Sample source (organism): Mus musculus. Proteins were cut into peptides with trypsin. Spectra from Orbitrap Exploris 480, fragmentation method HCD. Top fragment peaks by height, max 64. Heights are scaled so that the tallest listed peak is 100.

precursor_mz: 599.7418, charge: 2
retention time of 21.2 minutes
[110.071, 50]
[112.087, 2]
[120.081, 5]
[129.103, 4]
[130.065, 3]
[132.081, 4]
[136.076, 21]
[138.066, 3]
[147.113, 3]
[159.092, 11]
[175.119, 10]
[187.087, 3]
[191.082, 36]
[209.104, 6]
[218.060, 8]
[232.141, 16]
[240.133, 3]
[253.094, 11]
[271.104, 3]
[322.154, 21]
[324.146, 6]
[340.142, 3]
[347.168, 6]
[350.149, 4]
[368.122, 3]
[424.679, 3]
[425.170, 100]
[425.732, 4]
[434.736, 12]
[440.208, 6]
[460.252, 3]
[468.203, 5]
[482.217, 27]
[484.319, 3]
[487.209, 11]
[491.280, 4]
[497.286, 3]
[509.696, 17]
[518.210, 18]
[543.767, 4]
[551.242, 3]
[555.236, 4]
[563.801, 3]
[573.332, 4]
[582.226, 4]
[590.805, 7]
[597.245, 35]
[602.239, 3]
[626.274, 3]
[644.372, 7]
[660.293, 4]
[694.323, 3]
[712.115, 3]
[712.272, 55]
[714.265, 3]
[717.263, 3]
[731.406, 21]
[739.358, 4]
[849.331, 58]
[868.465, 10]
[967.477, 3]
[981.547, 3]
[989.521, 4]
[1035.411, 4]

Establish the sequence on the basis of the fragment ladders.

The neutral mass calculated from the precursor m/z 599.7418 and charge 2+ is 1197.469 Da.

y series, C-terminal end first, starting from the mass of water plus a proton (19.018):
y1 175.119: +156.101 = R
y3 482.217: +307.098 = a gap that could be C(+57.02) + F
y4 597.245: +115.028 = maybe D
y5 712.272: +115.027 = D
y6 849.331: +137.059 = H
y7 1035.411: +186.080 = W
Spacing between the final y ion and MH+: 163.07 = Y

b ladder from the N-terminus, baseline proton = 1.007:
b2 350.149: +349.142 = a gap that could be W + Y
b3 487.209: +137.060 = H
b4 602.239: +115.030 = D
b5 717.263: +115.024 = maybe D
Spacing between the final b ion and MH+ minus water: 463.20 = residues left unassigned

Result: YWHD<gap 115.024><gap 307.098>R, incomplete where a mass is shown.

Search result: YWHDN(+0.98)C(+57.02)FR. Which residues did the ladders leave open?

N(+0.98) accounts for the 115.024 gap (calc. 115.027).
C(+57.02)F accounts for the 307.098 gap (calc. 307.099).
Whole peptide: calculated 1197.466 Da, measured 1197.469.

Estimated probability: 0.99
Assigned peaks: 175.12 y1, 482.22 y3, 597.25 y4, 712.27 y5, 849.33 y6, 425.17 y6^2+, 1035.41 y7, 518.21 y7^2+, 350.15 b2, 487.21 b3, 602.24 b4, 717.26 b5, 509.70 y7-NH3^2+, 322.15 a2, 253.09 int HD, 324.15 int WH, 368.12 int HDN(+0.98), 110.07 Imm-H, 112.09 Imm-R-NH3, 120.08 Imm-F, 136.08 Imm-Y, 159.09 Imm-W